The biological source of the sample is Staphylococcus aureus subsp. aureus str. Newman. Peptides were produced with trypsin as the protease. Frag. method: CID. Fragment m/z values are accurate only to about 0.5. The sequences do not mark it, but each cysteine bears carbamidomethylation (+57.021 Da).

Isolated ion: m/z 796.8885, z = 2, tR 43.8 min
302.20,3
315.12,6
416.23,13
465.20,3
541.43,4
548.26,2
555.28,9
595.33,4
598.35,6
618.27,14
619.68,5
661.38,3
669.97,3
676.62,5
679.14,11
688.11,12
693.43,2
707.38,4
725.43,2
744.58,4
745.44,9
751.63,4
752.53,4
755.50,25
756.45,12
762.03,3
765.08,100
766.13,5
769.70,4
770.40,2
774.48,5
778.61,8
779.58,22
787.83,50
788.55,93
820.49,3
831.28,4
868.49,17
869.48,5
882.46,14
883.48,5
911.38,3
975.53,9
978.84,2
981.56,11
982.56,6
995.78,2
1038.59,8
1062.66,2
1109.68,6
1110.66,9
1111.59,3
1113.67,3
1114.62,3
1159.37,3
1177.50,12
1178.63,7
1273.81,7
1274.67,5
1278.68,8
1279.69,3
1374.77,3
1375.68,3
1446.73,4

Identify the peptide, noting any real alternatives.
M[Oxidation]ATYEILHSDTPAK
Conf.: very high

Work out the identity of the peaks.
b3-H2O	302.20
y3	315.12
y4	416.23
b4-H2O	465.20
y6	618.27
y12-H2O^2+	679.14
y12^2+	688.11
b6-H2O	707.38
b6	725.43
y7	755.50
y7 isotope	756.45
precursor-H2O^2+	787.83
b7-H2O	820.49
y8	868.49
y8 isotope	869.48
b8	975.53
y9	981.56
y9 isotope	982.56
b9	1062.66
y10	1110.66
y10 isotope	1111.59
b10	1177.50
b10 isotope	1178.63
y11	1273.81
y11 isotope	1274.67
b11	1278.68
b11 isotope	1279.69
y12	1374.77
b13	1446.73

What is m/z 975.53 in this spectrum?
That's b8 at m/z 975.53, in other words the first 8 residues (MATYEILH), charge 1+.

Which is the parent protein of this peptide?
Transcription antitermination protein NusB (nusB, A6QH69), residues 85 to 98.